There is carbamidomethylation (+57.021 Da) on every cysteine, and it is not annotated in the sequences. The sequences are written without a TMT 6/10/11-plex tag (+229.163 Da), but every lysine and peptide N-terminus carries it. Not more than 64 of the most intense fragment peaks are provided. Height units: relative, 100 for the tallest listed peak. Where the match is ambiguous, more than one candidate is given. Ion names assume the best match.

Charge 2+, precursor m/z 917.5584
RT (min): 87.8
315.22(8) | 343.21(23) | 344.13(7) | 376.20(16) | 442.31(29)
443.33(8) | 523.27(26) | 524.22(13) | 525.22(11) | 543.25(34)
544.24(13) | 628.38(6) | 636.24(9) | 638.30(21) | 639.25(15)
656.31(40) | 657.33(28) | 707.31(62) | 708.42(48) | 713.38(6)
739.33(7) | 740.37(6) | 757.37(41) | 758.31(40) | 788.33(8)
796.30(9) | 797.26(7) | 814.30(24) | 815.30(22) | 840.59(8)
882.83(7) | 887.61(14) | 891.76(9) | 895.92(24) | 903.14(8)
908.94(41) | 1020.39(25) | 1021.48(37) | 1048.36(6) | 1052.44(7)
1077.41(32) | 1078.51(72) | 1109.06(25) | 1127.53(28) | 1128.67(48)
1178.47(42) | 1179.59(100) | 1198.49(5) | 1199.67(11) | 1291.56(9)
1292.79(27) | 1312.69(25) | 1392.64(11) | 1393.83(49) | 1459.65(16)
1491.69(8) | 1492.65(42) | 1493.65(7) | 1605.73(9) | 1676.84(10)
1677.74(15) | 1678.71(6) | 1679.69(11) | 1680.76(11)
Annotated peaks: [(707.31, "y4"), (1178.47, "y9"), (757.37, "b5"), (656.31, "b4"), (543.25, "b3"), (1077.41, "y8"), (442.31, "b2"), (1127.53, "b9"), (523.27, "y2"), (1020.39, "y7"), (814.30, "b6"), (343.21, "b1"), (638.30, "b4-H2O"), (376.20, "y1"), (544.24, "b3 iso1"), (1392.64, "y11"), (636.24, "y3"), (1291.56, "y10"), (796.30, "b6-H2O"), (443.33, "b2 iso1"), (315.22, "a1"), (1491.69, "y12"), (739.33, "b5-H2O"), (628.38, "a4"), (1198.49, "b10")]
Leading candidate: IVTITGPTDAIFK
Match confidence: 99%
Mods: only the fixed ones
Calculated monoisotopic mass: 1833.1017 Da
Mass error: +0.3 ppm
Intensity explained: 38%
Bond coverage: 10 of 12
From protein: Poly(rC)-binding protein 3 (Pcbp3, P57722)
Observed mass: 1833.102 Da

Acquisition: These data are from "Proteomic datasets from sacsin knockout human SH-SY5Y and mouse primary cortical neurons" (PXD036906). Sample species: Mus musculus. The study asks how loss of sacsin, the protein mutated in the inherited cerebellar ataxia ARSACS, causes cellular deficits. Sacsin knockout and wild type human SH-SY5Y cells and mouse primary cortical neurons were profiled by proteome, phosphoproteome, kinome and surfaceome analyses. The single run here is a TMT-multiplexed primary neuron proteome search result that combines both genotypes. Proteolysis: trypsin. Fragmentation mode: CID. Fragments were measured at unit resolution, so match them within 0.5 m/z.